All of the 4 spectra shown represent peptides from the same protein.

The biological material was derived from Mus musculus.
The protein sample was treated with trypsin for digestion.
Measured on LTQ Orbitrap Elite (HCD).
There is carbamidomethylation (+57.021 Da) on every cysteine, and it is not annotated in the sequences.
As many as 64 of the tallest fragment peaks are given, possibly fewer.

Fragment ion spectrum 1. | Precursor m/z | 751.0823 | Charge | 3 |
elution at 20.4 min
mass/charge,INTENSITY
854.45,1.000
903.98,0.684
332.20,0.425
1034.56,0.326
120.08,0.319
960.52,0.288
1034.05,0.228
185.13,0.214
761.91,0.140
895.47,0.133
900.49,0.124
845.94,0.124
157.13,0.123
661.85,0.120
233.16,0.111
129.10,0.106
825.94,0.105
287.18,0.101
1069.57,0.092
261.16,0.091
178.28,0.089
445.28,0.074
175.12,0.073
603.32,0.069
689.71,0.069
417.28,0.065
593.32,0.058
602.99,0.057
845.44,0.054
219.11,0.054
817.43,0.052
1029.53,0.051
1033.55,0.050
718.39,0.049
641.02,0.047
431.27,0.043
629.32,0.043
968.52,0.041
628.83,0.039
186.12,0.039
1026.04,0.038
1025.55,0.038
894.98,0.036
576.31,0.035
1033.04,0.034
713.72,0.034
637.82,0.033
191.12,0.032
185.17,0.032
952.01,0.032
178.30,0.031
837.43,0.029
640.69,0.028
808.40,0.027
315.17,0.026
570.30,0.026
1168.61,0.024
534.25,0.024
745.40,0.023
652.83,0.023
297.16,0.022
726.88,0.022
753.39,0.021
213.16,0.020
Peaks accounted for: {"175.12": "y(1)", "576.31": "y(5)", "900.49": "y(8)", "1029.53": "y(9)", "593.32": "y(10)(2+)", "661.85": "y(11)(2+)", "718.39": "y(12)(2+)", "761.91": "y(13)(2+)", "825.94": "y(14)(2+)", "854.45": "y(15)(2+)", "903.98": "y(16)(2+)", "960.52": "y(17)(2+)", "1034.05": "y(18)(2+)", "689.71": "y(18)(3+)", "1069.57": "y(19)(2+)", "185.13": "b(2)", "332.20": "b(3)", "445.28": "b(4)", "1168.61": "y(10)-NH3", "753.39": "y(13)-NH3(2+)", "845.44": "y(15)-H2O(2+)", "845.94": "y(15)-NH3(2+)", "894.98": "y(16)-H2O(2+)", "895.47": "y(16)-NH3(2+)", "952.01": "y(17)-NH3(2+)", "157.13": "a(2)", "417.28": "a(4)", "745.40": "prec-NH3(3+)", "185.17": "LV-CO internal", "191.12": "AF-CO internal", "213.16": "LV internal", "219.11": "AF internal", "233.16": "FL-CO internal", "261.16": "FL internal", "297.16": "NLS-H2O internal", "315.17": "NLS internal", "431.27": "AFLV internal", "120.08": "imm F", "1034.56": "y(18)(2+) M+1"}
Top hit: LAFLVGQSIHREPNLSLSNR
How sure: 0.99
Other candidates: -

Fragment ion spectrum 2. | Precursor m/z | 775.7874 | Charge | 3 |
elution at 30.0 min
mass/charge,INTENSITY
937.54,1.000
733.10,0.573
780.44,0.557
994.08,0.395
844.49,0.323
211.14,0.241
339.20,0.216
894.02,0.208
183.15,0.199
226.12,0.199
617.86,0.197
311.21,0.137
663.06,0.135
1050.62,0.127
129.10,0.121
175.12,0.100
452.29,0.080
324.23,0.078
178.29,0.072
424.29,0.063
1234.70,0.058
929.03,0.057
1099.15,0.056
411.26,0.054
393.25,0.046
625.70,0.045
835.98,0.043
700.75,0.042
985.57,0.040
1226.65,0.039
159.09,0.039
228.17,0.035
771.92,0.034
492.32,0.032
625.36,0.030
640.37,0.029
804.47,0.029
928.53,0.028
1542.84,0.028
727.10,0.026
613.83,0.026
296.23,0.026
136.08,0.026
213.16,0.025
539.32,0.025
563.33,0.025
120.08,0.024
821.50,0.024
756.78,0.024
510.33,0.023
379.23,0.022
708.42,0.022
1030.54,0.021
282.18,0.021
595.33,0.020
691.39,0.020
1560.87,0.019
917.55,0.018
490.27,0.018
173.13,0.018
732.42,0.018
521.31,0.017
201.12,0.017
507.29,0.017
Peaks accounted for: {"175.12": "y(1)", "595.33": "y(4)", "708.42": "y(5)", "821.50": "y(6)", "1234.70": "y(9)", "617.86": "y(9)(2+)", "780.44": "y(12)(2+)", "844.49": "y(13)(2+)", "894.02": "y(14)(2+)", "937.54": "y(15)(2+)", "994.08": "y(16)(2+)", "1050.62": "y(17)(2+)", "700.75": "y(17)(3+)", "1099.15": "y(18)(2+)", "733.10": "y(18)(3+)", "756.78": "y(19)(3+)", "226.12": "b(3)", "339.20": "b(4)", "452.29": "b(5)", "539.32": "b(6)", "691.39": "y(5)-NH3", "804.47": "y(6)-NH3", "917.55": "y(7)-NH3", "1542.84": "y(12)-NH3", "771.92": "y(12)-NH3(2+)", "835.98": "y(13)-NH3(2+)", "928.53": "y(15)-H2O(2+)", "929.03": "y(15)-NH3(2+)", "985.57": "y(16)-NH3(2+)", "521.31": "b(6)-H2O", "311.21": "a(4)", "424.29": "a(5)", "173.13": "IS-CO internal", "183.15": "PL-CO internal", "201.12": "IS internal", "211.14": "PL internal", "228.17": "VK internal", "282.18": "APL internal", "324.23": "PLI internal", "411.26": "PLIS internal", "510.33": "PLISV internal", "136.08": "imm Y", "159.09": "imm W"}
Top hit: GAPLISVKPLDNWLLIYTRR
How sure: 0.99
Other candidates: -

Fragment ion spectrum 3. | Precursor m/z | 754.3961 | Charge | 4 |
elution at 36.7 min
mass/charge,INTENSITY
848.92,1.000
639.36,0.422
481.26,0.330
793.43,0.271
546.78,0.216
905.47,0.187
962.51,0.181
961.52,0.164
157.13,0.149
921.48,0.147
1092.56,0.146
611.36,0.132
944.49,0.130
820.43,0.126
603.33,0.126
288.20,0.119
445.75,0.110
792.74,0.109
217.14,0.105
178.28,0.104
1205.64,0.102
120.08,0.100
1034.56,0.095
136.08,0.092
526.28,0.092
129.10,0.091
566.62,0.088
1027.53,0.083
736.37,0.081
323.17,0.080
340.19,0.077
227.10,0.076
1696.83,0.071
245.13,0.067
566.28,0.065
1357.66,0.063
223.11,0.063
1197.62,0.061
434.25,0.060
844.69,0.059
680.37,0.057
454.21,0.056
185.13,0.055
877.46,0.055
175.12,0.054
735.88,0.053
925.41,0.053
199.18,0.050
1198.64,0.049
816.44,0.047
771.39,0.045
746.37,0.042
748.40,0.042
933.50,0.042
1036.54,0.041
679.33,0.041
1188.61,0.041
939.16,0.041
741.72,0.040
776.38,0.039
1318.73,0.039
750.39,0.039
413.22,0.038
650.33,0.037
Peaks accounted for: {"175.12": "y(1)", "434.25": "y(3)", "650.33": "y(5)", "820.43": "y(7)", "921.48": "y(8)", "1034.56": "y(9)", "1197.62": "y(10)", "1357.66": "y(11)", "679.33": "y(11)(2+)", "735.88": "y(12)(2+)", "1696.83": "y(14)", "848.92": "y(14)(2+)", "566.28": "y(14)(3+)", "905.47": "y(15)(2+)", "1027.53": "y(17)(2+)", "1188.61": "y(21)(2+)", "792.74": "y(21)(3+)", "526.28": "b(6)", "639.36": "b(7)", "793.43": "b(9)", "445.75": "b(10)(2+)", "961.52": "b(11)", "481.26": "b(11)(2+)", "1092.56": "b(12)", "546.78": "b(12)(2+)", "1205.64": "b(13)", "603.33": "b(13)(2+)", "1318.73": "b(14)", "944.49": "b(11)-NH3", "611.36": "a(7)", "217.14": "ML-CO internal", "227.10": "PE internal", "245.13": "ML internal", "323.17": "PGPA internal", "340.19": "IPE internal", "413.22": "PAML internal", "454.21": "PGPAM internal", "136.08": "imm Y", "566.62": "y(14)(3+) M+1", "736.37": "y(12)(2+) M+1"}
Top hit: RGPGGTLPGPAMLIPELCYLTGLTDKMR
How sure: 0.99
Other candidates: -

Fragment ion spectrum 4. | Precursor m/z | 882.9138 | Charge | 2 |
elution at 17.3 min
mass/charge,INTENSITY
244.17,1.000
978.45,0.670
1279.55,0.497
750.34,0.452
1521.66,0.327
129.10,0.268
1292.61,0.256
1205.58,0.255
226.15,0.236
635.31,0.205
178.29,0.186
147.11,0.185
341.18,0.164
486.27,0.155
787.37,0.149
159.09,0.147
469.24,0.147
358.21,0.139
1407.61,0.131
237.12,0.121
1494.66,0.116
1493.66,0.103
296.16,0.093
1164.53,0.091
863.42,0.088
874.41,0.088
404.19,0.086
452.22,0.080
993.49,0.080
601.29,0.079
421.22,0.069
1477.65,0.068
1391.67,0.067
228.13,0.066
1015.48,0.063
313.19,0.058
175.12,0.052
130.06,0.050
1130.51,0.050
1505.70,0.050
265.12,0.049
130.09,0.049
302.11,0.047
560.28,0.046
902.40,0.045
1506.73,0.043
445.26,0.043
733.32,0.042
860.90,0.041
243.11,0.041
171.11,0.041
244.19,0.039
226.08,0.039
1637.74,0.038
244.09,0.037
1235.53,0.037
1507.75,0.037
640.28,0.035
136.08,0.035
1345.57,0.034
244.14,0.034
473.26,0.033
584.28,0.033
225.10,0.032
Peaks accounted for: {"147.11": "y(1)", "244.17": "y(2)", "358.21": "y(3)", "486.27": "y(4)", "601.29": "y(5)", "787.37": "y(6)", "902.40": "y(7)", "1015.48": "y(8)", "1130.51": "y(9)", "265.12": "b(2)", "421.22": "b(3)", "635.31": "b(5)", "750.34": "b(6)", "863.42": "b(7)", "978.45": "b(8)", "1164.53": "b(9)", "1279.55": "b(10)", "640.28": "b(10)(2+)", "1407.61": "b(11)", "1521.66": "b(12)", "129.10": "y(1)-H2O", "130.09": "y(1)-NH3", "226.15": "y(2)-H2O", "341.18": "y(3)-NH3", "469.24": "y(4)-NH3", "404.19": "b(3)-NH3", "237.12": "a(2)", "1493.66": "a(12)", "243.11": "QN internal", "244.09": "DQ internal", "302.11": "DW internal", "136.08": "imm Y", "159.09": "imm W", "1494.66": "a(12) M+1"}
Top hit: TYRVDDIDWDQNPK
How sure: 0.99
Other candidates: -

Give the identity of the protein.
Piwi-like protein 1 (Piwil1, Q9JMB7).

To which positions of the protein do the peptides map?
TYRVDDIDWDQNPK (317-330), RGPGGTLPGPAMLIPELCYLTGLTDKMR (371-398), GAPLISVKPLDNWLLIYTRR (485-504), LAFLVGQSIHREPNLSLSNR (839-858).

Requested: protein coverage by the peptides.
10% coverage, from 82 of 862 residues.